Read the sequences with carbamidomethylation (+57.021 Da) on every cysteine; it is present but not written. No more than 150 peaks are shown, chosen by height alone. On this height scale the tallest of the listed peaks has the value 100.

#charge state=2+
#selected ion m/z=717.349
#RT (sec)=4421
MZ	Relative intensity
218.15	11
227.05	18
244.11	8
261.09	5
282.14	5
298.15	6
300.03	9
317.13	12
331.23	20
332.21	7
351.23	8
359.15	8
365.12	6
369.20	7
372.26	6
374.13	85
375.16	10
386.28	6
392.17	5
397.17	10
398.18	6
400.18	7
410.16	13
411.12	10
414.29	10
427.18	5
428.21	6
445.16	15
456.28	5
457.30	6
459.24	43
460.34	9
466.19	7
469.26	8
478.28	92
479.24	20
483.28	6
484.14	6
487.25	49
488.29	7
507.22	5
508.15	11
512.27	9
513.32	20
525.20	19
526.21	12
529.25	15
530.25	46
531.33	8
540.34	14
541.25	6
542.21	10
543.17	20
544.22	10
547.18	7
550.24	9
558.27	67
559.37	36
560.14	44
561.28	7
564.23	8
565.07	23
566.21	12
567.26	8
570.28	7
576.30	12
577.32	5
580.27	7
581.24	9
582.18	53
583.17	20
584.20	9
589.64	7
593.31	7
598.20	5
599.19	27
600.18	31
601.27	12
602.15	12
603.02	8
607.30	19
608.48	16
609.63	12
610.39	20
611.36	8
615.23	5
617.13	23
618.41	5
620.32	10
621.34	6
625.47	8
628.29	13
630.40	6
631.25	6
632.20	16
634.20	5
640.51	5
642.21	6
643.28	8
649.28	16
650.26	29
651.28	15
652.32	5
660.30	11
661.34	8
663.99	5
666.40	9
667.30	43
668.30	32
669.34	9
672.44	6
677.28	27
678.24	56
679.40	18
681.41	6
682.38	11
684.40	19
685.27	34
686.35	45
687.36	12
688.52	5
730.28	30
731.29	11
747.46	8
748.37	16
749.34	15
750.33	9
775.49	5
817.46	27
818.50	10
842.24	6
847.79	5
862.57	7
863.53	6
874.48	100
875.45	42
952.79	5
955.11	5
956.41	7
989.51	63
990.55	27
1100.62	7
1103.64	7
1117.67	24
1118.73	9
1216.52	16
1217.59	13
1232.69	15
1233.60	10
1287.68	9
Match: SNDQDGIPEFLAK
Conf.: 0.99
Modifications: none
Theoretical neutral mass: 1432.6834 Da
Matched intensity: 34%
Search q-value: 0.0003
From protein: Uncharacterized protein (mhp438, Q600L7)
Residues the ladder does not order: S1-N2
Ions assigned:
- y2, 218.15
- b3-NH3, 300.03
- b3, 317.13
- y3, 331.23
- b4-H2O, 427.18
- b4-NH3, 428.21
- b4, 445.16
- y4, 478.28
- y4 M+1, 479.24
- b5-H2O, 542.21
- b5-NH3, 543.17
- b5-NH3 M+1, 544.22
- b5, 560.14
- b5 M+1, 561.28
- b6-H2O, 599.19
- b6-NH3, 600.18
- b6-NH3 M+1, 601.27
- y5, 607.30
- b6, 617.13
- b7, 730.28
- b7 M+1, 731.29
- y7, 817.46
- y7 M+1, 818.50
- y8, 874.48
- y8 M+1, 875.45
- b9, 956.41
- y9, 989.51
- y9 M+1, 990.55
- y10-NH3, 1100.62
- y10, 1117.67
- y10 M+1, 1118.73
- b11, 1216.52
- b11 M+1, 1217.59
- y11, 1232.69
- y11 M+1, 1233.60
- b12, 1287.68

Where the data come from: Species in the dataset: Mesomycoplasma hyopneumoniae 232 and Mycoplasma feriruminatoris. Recorded for this sample: strain: 232; material: cells; medium: Hayflick medium without glucose with 0.5% sodium pyruvate; time: 48 h growth. Protein digestion was performed with trypsin. MS instrument: LTQ Orbitrap Velos | fragmentation: CID. Fragment m/z values are accurate only to about 0.5.